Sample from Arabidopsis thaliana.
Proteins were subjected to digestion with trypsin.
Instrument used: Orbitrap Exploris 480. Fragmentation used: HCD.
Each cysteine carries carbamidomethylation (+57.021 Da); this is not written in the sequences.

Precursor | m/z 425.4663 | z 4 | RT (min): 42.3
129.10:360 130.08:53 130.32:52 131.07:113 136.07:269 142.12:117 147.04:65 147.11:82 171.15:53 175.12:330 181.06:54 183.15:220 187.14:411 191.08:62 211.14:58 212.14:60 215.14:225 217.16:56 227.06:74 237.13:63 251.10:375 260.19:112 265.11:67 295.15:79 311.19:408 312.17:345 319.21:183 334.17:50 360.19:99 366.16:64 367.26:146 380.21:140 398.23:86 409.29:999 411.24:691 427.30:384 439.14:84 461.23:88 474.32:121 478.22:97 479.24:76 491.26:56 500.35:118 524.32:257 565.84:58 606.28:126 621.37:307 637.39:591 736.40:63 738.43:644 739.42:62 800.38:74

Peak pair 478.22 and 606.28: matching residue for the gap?
The interval measures 128.06 and matches glutamine (Q), residue mass 128.06.

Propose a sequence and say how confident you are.
DYKAQLEDDPIVHR (99%)

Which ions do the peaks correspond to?
175.12: y1 | 312.17: y2 | 411.24: y3 | 524.32: y4 | 621.37: y5 | 311.19: y5++ | 736.40: y6 | 478.22: b4 | 606.28: b5 | 360.19: b6++ | 295.15: y2-NH3 | 251.10: a2 | 136.07: imm(Y)
Apparently also in the isolation window: ITYTLIK, 2+, precursor 426.27. Ions: 147.11: y1 | 215.14: b2 | 260.19: y2 | 474.32: y4 | 479.24: b4 | 637.39: y5 | 738.43: y6